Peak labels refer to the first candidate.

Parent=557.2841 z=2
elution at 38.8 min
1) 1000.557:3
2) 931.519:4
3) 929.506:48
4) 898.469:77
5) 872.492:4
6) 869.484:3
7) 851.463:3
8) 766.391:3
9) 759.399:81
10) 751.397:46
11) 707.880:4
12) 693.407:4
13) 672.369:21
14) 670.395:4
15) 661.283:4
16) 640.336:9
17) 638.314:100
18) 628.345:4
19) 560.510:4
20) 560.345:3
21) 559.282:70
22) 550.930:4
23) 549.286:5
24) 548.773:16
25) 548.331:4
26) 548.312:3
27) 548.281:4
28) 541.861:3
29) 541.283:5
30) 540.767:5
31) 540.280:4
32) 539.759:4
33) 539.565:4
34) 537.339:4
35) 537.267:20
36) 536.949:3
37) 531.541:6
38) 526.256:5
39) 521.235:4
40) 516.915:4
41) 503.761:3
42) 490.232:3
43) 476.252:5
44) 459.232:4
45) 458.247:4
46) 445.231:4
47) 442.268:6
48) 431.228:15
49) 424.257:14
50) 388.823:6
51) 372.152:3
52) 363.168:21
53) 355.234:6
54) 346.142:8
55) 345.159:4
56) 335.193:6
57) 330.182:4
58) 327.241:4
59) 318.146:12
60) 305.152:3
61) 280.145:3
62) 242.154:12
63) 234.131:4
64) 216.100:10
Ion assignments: y5 = 638.314; y7 = 898.469; b5-H2O = 559.282; y6 = 751.397; b3 = 363.168; y4 = 537.267; prec-NH3++ = 548.773; b2 = 216.100; b3-NH3 = 346.142; y3 = 335.193; b4 = 476.252; prec-H2O++ = 548.281; b3-H2O = 345.159; b4-H2O = 458.247
Putative IDs: {"TNFLTW(ox)TSK": 0.90}
Modified residues: oxidation on W6; Calculated mass: 1112.5502 Da; Error: +3.1 ppm; Explained intensity: 51%; From protein: Regenerating islet-derived family, member 4 (REG4, Q3ZCG9); Position in protein: 136-144; Taxon: Bos taurus

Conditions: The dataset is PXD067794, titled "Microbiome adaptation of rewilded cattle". The sample comes from Bos taurus. Conditions of this sample: material: feces; setting: rewilded free-ranging herd, forest and coastal foraging; extract: microbial cell protein, in-gel tryptic digest. Digestion enzyme: trypsin. The instrument used was timsTOF Pro.